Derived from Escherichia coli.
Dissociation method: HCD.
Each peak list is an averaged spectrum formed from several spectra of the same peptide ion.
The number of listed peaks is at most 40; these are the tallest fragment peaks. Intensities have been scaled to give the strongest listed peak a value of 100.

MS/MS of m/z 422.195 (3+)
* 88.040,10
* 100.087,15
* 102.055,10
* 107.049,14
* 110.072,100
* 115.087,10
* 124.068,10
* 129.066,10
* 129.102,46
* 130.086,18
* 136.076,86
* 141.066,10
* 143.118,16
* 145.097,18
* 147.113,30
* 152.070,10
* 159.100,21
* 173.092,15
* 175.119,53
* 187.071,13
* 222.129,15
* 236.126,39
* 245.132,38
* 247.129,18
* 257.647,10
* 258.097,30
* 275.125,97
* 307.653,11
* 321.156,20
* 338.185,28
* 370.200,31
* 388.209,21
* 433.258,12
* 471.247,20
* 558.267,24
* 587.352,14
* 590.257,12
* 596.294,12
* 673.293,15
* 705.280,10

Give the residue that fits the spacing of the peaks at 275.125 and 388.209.
A difference of 113.084 is observed; it matches leucine or isoleucine (L/I), residue mass 113.084.

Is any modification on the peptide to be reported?
Yes, modified as follows: dioxidation on Y8.

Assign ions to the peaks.
Imm-D at 88.040, Imm-H at 110.072, Imm-Y at 136.076, int(TA-CO) at 145.097, int(TA) at 173.092, y1 at 175.119, int(AD) at 187.071, b4-H2O++ at 236.126, b4++ at 245.132, a2 at 247.129, b2 at 275.125, y2-NH3 at 321.156, y2 at 338.185, b3-H2O at 370.200, b3 at 388.209, b4-H2O at 471.247, y4 at 590.257, y5 at 705.280

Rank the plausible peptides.
HHITADGY[Dioxidation]YR - 0.99

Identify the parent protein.
Large ribosomal subunit protein bL32 (rpmF, P0A7N4), residues 41 to 50.

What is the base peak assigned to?
What appears at m/z 110.072 is Imm-H, namely the immonium ion of histidine.

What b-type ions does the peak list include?
b2, b3 and b4.

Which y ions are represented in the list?
y1, y2, y4 and y5.